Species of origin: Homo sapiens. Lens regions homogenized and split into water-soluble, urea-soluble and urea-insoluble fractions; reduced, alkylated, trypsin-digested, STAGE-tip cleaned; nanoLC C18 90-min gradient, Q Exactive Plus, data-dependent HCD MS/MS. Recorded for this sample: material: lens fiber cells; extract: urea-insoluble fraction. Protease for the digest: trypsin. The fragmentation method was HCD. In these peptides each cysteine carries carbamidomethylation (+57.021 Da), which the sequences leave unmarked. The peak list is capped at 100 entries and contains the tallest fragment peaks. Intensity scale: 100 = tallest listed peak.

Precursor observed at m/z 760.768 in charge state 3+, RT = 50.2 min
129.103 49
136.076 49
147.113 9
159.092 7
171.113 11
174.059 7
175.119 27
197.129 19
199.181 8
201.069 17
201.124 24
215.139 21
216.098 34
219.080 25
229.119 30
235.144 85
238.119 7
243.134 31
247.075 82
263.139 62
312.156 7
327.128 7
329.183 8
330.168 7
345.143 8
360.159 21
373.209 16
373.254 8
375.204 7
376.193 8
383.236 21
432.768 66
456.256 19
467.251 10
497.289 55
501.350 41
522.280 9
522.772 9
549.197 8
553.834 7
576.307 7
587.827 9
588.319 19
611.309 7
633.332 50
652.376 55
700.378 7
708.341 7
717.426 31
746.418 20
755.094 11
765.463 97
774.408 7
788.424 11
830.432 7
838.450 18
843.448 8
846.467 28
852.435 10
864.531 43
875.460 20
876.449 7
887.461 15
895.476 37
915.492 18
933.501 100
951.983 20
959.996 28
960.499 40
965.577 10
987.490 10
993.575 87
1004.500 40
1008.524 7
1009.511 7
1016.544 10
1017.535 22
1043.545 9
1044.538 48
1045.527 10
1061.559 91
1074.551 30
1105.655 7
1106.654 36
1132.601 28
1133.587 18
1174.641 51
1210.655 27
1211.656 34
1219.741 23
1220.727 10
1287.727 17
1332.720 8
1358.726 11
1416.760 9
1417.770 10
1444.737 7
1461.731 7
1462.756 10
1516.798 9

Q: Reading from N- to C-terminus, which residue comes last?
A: Arginine, written R.

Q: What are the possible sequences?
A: ERGLPVLVELLQSETDKVVR (0.98)

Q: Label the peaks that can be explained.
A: y8 = 933.50; b7 = 765.46; y9 = 1061.56; b9 = 993.58; b8^2 = 432.77; b6 = 652.38; b9^2 = 497.29; y10 = 1174.64; y9-NH3 = 1044.54; b8 = 864.53; y4 = 501.35; b10 = 1106.65; QS internal = 216.10; EL internal = 243.13; y6 = 717.43; VE internal = 229.12; y7 = 846.47; y1 = 175.12; VE-CO internal = 201.12; b11 = 1219.74; EL-CO internal = 215.14; b7^2 = 383.24; b4 = 456.26; PV internal = 197.13; y8-H2O = 915.49; y11 = 1287.73; precursor-NH3^3 = 755.09; GL internal = 171.11; y8^2 = 467.25; y12 isotope = 1417.77; a9 = 965.58; y12 = 1416.76; y10^2 = 587.83; y9-H2O = 1043.55; y9-NH3^2 = 522.77; y9-H2O^2 = 522.28; y3 = 373.25; LQS internal = 329.18; QSE internal = 345.14; y12-NH3^2 = 700.38; b10^2 = 553.83; QSE-H2O internal = 327.13

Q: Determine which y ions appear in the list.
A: y1, y3, y4, y6, y7, y8, y9, y10, y11 and y12.

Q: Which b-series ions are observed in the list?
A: b4, b6, b7, b8, b9, b10 and b11.

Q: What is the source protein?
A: Splicing regulator ARVCF (ARVCF, O00192), residues 708 to 727.